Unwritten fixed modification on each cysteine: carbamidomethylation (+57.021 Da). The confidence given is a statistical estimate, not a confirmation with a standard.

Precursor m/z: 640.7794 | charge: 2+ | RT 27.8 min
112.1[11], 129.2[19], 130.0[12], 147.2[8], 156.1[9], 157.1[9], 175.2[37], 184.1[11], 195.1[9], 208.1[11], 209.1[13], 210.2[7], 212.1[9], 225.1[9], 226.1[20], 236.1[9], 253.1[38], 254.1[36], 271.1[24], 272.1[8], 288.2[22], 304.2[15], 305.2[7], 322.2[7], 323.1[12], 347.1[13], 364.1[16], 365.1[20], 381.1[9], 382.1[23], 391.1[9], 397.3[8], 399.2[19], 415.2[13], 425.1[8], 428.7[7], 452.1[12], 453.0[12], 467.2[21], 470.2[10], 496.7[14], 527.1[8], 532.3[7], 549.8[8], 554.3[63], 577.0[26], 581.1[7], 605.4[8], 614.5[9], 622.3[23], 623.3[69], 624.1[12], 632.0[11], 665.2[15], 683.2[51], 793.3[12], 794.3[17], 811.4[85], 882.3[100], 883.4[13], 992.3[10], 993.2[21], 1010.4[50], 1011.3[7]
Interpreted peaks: y1 +R (175.2); y2 +E (304.2); y3 +Y (467.2); y4 +S (554.3); y5 +E (683.2); y6 +Q (811.4); y7 +A (882.3); y8 +Q (1010.4); b2 +(ac)-NN (271.1); b3 +Q (399.2); b4 +A (470.2); y5-H2O (665.2); y6-H2O (793.3); y6-H2O++ (397.3); b2-H2O (253.1); b3-H2O (381.1); b3-NH3 (382.1); b4-H2O (452.1); b5-NH3 (581.1); a1 (129.2); b1 or y1-H2O (157.1); parent-H2O++ (632.0); y7 iso1 (883.4); y8 iso1 (1011.3)
Candidates:
* (ac)-NNQAQESYER 65%
Measured neutral mass: 1279.544 Da

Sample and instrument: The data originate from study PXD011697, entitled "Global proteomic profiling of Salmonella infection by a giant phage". Sample organism: Salmonella phage SPN3US. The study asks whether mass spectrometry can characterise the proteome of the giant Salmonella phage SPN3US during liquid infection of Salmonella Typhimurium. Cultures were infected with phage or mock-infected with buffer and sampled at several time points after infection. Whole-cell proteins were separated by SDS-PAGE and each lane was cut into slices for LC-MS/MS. Sample details: material: cells; medium: M9CA medium with glucose. Proteins were cut into peptides with trypsin. Measured on Orbitrap Fusion Lumos. Fragment masses are of low resolution, good to about 0.5 m/z.